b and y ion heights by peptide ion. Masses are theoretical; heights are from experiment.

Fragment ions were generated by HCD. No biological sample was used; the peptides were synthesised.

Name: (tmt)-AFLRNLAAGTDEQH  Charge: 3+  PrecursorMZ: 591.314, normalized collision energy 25
156.077 [1.000] = y1
284.135 [0.110] = y2
301.207 [0.010] = b1
359.234 [0.060] = b4^2+
413.178 [0.100] = y3
416.256 [0.040] = b5^2+
448.276 [0.010] = b2
472.798 [0.030] = b6^2+
508.316 [0.050] = b7^2+
528.205 [0.010] = y4
543.835 [0.060] = b8^2+
622.869 [0.090] = b10^2+
680.383 [0.580] = b11^2+
686.274 [0.030] = y6
744.904 [0.560] = b12^2+
757.311 [0.020] = y7
808.933 [0.920] = b13^2+

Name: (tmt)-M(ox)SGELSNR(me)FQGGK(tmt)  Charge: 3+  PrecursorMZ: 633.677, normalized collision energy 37
217.152 [0.030] = y2^2+
309.692 [0.030] = y4^2+
376.276 [0.230] = y1
377.206 [0.160] = b1
383.226 [0.060] = y5^2+
433.297 [0.200] = y2
464.238 [0.060] = b2
468.285 [0.090] = y6^2+
490.319 [1.000] = y3
521.259 [0.050] = b3
525.306 [0.160] = y7^2+
567.792 [0.050] = b8^2+
568.822 [0.110] = y8^2+
618.377 [0.590] = y4
625.364 [0.540] = y9^2+
650.302 [0.160] = b4
689.886 [0.050] = y10^2+
718.396 [0.850] = y11^2+
761.912 [0.750] = y12^2+
763.386 [0.070] = b5
765.446 [0.450] = y5
850.418 [0.050] = b6
964.461 [0.060] = b7
1523.747 [0.070] = b12

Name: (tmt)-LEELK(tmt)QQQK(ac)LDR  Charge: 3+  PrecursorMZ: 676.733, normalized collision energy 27
175.119 [1.000] = y1
290.146 [0.040] = y2
343.254 [0.250] = b1
403.230 [0.030] = y3
472.297 [0.090] = b2
536.344 [0.190] = b5^2+
573.336 [0.030] = y4
600.374 [0.170] = b6^2+
601.339 [0.130] = b3
657.888 [0.050] = y8^2+
664.403 [0.140] = b7^2+
701.394 [0.020] = y5
714.424 [0.250] = b4
728.432 [0.130] = b8^2+
778.952 [0.070] = y10^2+
813.485 [0.100] = b9^2+
829.453 [0.030] = y6
843.473 [0.140] = y11^2+
870.027 [0.070] = b10^2+
927.540 [0.660] = b11^2+
957.511 [0.020] = y7

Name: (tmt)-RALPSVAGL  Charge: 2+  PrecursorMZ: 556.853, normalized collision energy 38
132.102 [0.440] = y1
189.123 [0.730] = y2
260.160 [0.170] = y3
334.226 [0.130] = b4^2+
359.229 [0.020] = y4
377.742 [0.880] = b5^2+
386.271 [0.090] = b1
427.276 [1.000] = b6^2+
457.308 [0.070] = b2
462.795 [0.960] = b7^2+
491.306 [0.520] = b8^2+
543.314 [0.060] = y6
570.393 [0.140] = b3
754.477 [0.270] = b5
853.546 [0.180] = b6
924.583 [0.090] = b7
981.604 [0.060] = b8

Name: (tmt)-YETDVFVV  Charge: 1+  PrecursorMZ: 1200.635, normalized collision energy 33
393.234 [0.130] = b1
522.276 [0.190] = b2
623.324 [0.080] = b3
738.351 [1.000] = b4
837.419 [0.450] = b5
984.488 [0.450] = b6
1083.556 [0.180] = b7

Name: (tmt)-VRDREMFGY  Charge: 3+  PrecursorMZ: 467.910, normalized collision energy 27
182.081 [1.000] = y1
239.103 [0.487] = y2
300.687 [0.382] = b3^2+
378.738 [0.105] = b4^2+
386.171 [0.079] = y3
443.259 [0.197] = b5^2+
508.779 [0.092] = b6^2+
610.824 [0.631] = b8^2+
802.355 [0.329] = y6

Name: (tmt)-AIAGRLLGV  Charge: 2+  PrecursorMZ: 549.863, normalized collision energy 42
118.086 [0.125] = y1
175.108 [0.322] = y2
288.192 [0.089] = y3
301.207 [0.893] = b1
349.729 [1.000] = b5^2+
401.276 [0.018] = y4
406.271 [0.143] = b6^2+
414.291 [0.786] = b2
462.813 [0.125] = b7^2+
485.328 [0.589] = b3
491.324 [0.107] = b8^2+
542.350 [0.339] = b4
557.377 [0.054] = y5
614.398 [0.143] = y6
685.436 [0.357] = y7
798.520 [0.375] = y8

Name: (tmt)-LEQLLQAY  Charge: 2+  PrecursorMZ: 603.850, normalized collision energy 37
182.081 [0.230] = y1
253.118 [0.090] = y2
343.254 [0.070] = b1
381.177 [0.010] = y3
472.297 [0.150] = b2
600.355 [0.800] = b3
713.440 [1.000] = b4
826.524 [0.390] = b5
954.582 [0.110] = b6
1025.619 [0.010] = b7

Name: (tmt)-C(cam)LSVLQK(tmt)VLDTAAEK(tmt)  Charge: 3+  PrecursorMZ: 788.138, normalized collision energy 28
644.397 [0.200] = b7^2+
693.931 [0.400] = b8^2+
748.440 [0.600] = y5
750.473 [0.200] = b9^2+
807.986 [1.000] = b10^2+

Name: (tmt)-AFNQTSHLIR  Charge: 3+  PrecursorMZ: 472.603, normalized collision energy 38
175.119 [0.480] = y1
269.677 [0.430] = y4^2+
288.203 [0.300] = y2
301.207 [0.820] = b1
313.193 [0.140] = y5^2+
363.716 [0.030] = y6^2+
401.287 [0.660] = y3
448.276 [1.000] = b2
538.346 [0.560] = y4
562.319 [0.820] = b3
621.346 [0.020] = b9^2+
625.378 [0.620] = y5
690.377 [0.230] = b4
726.426 [0.410] = y6
791.425 [0.050] = b5
854.484 [0.050] = y7
878.457 [0.060] = b6

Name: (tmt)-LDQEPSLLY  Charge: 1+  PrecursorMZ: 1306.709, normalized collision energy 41
295.165 [0.010] = y2
343.254 [0.180] = b1
458.281 [1.000] = b2
586.340 [0.310] = b3
715.382 [0.200] = b4
812.435 [0.050] = b5
899.467 [0.060] = b6

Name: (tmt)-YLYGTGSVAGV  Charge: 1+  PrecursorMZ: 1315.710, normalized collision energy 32
246.145 [0.020] = y3
393.234 [0.860] = b1
506.318 [1.000] = b2
647.336 [0.030] = y8
669.381 [0.770] = b3
726.402 [0.470] = b4
810.399 [0.030] = y9
827.450 [0.350] = b5
884.472 [0.350] = b6
923.483 [0.030] = y10
971.504 [0.860] = b7
1070.572 [0.470] = b8
1141.609 [0.440] = b9
1198.631 [0.140] = b10